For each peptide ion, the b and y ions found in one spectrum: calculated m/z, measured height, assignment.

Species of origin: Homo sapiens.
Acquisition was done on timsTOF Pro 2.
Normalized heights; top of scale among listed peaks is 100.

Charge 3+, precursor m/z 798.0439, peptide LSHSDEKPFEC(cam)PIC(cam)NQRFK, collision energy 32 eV
531.779 3 y_8 2+
585.775 17 b_10 2+
611.795 16 y_9 2+
665.790 20 b_11 2+
669.284 4 b_6
692.384 8 y_5
749.850 21 y_11 2+
797.379 16 b_7
798.377 100 y_12 2+
926.945 16 y_14 2+
1027.975 14 y_16 2+
1062.551 14 y_8
1170.543 8 b_10
1222.582 8 y_9

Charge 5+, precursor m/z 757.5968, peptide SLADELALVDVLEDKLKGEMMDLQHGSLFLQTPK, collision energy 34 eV
244.166 100 y_2
272.160 93 b_3
387.187 70 b_4
564.314 80 y_10 2+
586.356 55 y_5
684.885 83 y_12 2+
700.351 32 b_7
813.435 40 b_8
873.439 93 y_15 2+
933.540 29 y_8
966.471 80 y_17 2+
990.562 68 y_9
1027.531 29 b_10
1030.519 63 y_18 2+
1087.061 47 y_19 2+
1127.621 21 y_10
1208.603 31 b_22 2+
1329.685 33 y_23 2+

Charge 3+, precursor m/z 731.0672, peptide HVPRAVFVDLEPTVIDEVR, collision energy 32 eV
237.135 12 b_2
403.230 13 y_3
404.235 17 b_7 2+
416.232 6 y_7 2+
453.769 10 b_8 2+
464.759 48 y_8 2+
511.283 23 b_9 2+
518.257 11 y_4
529.280 13 y_9 2+
567.825 27 b_10 2+
585.822 7 y_10 2+
631.341 25 y_5
632.346 68 b_11 2+
660.394 16 b_6
680.872 12 b_12 2+
730.409 12 y_6
731.396 100 b_13 2+
780.930 12 b_14 2+
807.462 9 b_7
831.457 13 y_7
837.472 8 b_15 2+
894.986 12 b_16 2+
906.531 12 b_8
928.510 35 y_8
929.507 11 y_16 2+
959.507 16 b_17 2+
978.033 21 y_17 2+
1021.558 16 b_9
1027.568 7 y_18 2+
1057.552 6 y_9
1134.642 13 b_10
1170.636 3 y_10
1263.684 3 b_11
1285.663 9 y_11

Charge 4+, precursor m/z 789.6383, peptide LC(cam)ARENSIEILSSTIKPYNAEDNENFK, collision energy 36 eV
408.224 14 y_3
416.193 54 b_7 2+
472.735 76 b_8 2+
501.260 32 b_4
537.256 100 b_9 2+
537.267 59 y_4
593.798 43 b_10 2+
650.340 69 b_11 2+
651.310 56 y_5
670.791 34 y_11 2+
693.856 37 b_12 2+
734.839 22 y_12 2+
737.372 22 b_13 2+
744.346 47 b_6
766.337 22 y_6
791.381 74 y_13 2+
831.378 29 b_7
841.905 51 y_14 2+
844.438 40 b_15 2+
885.421 39 y_15 2+
895.379 12 y_7
908.485 33 b_16 2+
928.937 69 y_16 2+
944.462 56 b_8
966.416 37 y_8
985.479 75 y_17 2+
1042.021 44 y_18 2+
1073.504 67 b_9
1106.542 54 y_19 2+
1163.084 35 y_20 2+
1186.589 20 b_10
1195.605 42 b_21 2+
1206.600 24 y_21 2+
1299.673 28 b_11
1340.575 37 y_11
1374.661 40 b_24 2+

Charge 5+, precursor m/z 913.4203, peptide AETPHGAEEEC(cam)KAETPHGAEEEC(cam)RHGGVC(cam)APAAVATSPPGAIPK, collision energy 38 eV
244.166 100 y_2
383.727 75 y_8 2+
434.250 77 y_9 2+
469.769 57 y_10 2+
485.308 60 y_5
582.361 47 y_6
670.283 50 b_12 2+
679.414 68 y_7
766.446 41 y_8
860.956 75 y_19 2+
867.493 57 y_9
869.373 62 b_16 2+
938.531 44 y_10
1037.599 8 y_11
1276.726 39 y_14

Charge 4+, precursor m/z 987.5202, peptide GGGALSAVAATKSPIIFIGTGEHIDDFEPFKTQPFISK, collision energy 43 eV
243.109 24 b_4
356.193 52 b_5
548.313 53 y_9 2+
584.820 35 b_14 2+
591.350 62 y_5
613.330 75 b_8
684.367 59 b_9
697.904 100 b_16 2+
734.895 86 y_12 2+
755.405 41 b_10
1071.579 41 b_13
1147.060 54 y_20 2+
1192.672 36 y_10
1240.145 61 b_26 2+
1281.716 12 b_15
1390.221 6 y_24 2+

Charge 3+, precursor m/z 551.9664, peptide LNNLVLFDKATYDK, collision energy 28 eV
342.177 38 b_3
455.261 39 b_4
494.243 64 y_8 2+
526.251 54 y_4
550.785 100 y_9 2+
554.330 32 b_5
597.288 59 y_5
600.319 62 y_10 2+
656.861 55 y_11 2+
713.882 53 y_12 2+
725.383 39 y_6
754.393 35 b_13 2+
770.904 57 y_13 2+
840.410 27 y_7
987.478 29 y_8
1100.562 42 y_9
1199.631 17 y_10
1312.715 23 y_11
1426.758 13 y_12

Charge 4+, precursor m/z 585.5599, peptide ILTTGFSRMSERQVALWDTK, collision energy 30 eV
227.175 38 b_2
248.160 100 y_2
328.223 35 b_3
363.187 51 y_3
549.267 30 y_4
558.812 60 y_9 2+
666.849 54 y_11 2+
690.359 41 b_12 2+
732.369 68 y_12 2+
733.388 40 y_6
803.922 53 b_14 2+
832.456 31 y_7
839.441 42 b_15 2+
895.983 48 b_16 2+
960.515 32 y_8
1006.505 64 y_17 2+
1057.028 39 y_18 2+

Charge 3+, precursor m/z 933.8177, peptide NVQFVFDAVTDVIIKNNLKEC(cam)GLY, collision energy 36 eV
295.165 80 y_2
342.177 73 b_3
489.246 43 b_4
588.314 63 b_5
735.382 60 b_6
769.355 29 y_6
782.432 43 y_13 2+
940.003 70 y_16 2+
975.522 53 y_17 2+
1033.035 77 y_18 2+
1106.570 85 y_19 2+
1156.104 7 y_20 2+
1229.638 76 y_21 2+
1236.589 100 b_11
1253.144 49 b_22 2+
1293.667 79 y_22 2+
1309.686 38 b_23 2+

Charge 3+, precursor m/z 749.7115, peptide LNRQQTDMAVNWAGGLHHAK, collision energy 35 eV
355.209 45 y_3
360.201 51 y_7 2+
488.759 38 y_9 2+
494.237 51 b_8 2+
529.756 15 b_9 2+
545.781 65 y_10 2+
579.290 62 b_10 2+
595.315 42 y_11 2+
630.833 52 y_12 2+
636.312 100 b_11 2+
640.353 30 b_5
662.373 42 y_6
696.354 42 y_13 2+
719.395 40 y_7
764.870 49 b_13 2+
790.432 36 y_8
856.427 31 b_7
932.450 50 y_17 2+
976.511 44 y_9
987.468 64 b_8
1015.492 5 b_18 2+
1051.011 54 b_19 2+
1058.505 58 b_9
1090.554 46 y_10
1157.573 60 b_10
1271.616 46 b_11

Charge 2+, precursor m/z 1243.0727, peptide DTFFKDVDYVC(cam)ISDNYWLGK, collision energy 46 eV
511.219 73 b_4
754.341 72 b_6
853.409 17 b_7
895.431 60 y_7
1230.568 100 b_10
1632.736 37 y_13

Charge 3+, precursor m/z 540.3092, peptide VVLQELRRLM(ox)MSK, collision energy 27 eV
525.799 40 y_8 2+
569.329 32 b_5
590.320 48 y_9 2+
654.350 30 y_10 2+
693.391 44 b_11 2+
710.892 100 y_11 2+
736.907 42 b_12 2+
760.426 30 y_12 2+
781.406 36 y_6

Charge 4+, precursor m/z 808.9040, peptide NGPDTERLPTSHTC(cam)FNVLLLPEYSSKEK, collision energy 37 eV
371.193 41 y_6 2+
384.151 21 b_4
404.250 33 y_3
442.217 32 b_8 2+
484.240 100 y_8 2+
541.267 19 b_10 2+
578.314 21 y_5
597.324 33 y_10 2+
653.313 55 b_12 2+
653.866 41 y_11 2+
741.378 29 y_6
783.852 25 b_14 2+
870.420 21 y_7
883.427 49 b_8
914.408 31 b_16 2+
963.942 50 b_17 2+
967.473 86 y_8
980.480 23 b_9
1020.484 83 b_18 2+
1077.026 49 b_19 2+
1080.557 27 y_9
1081.527 26 b_10
1133.568 33 b_20 2+
1193.641 27 y_10
1246.616 18 b_22 2+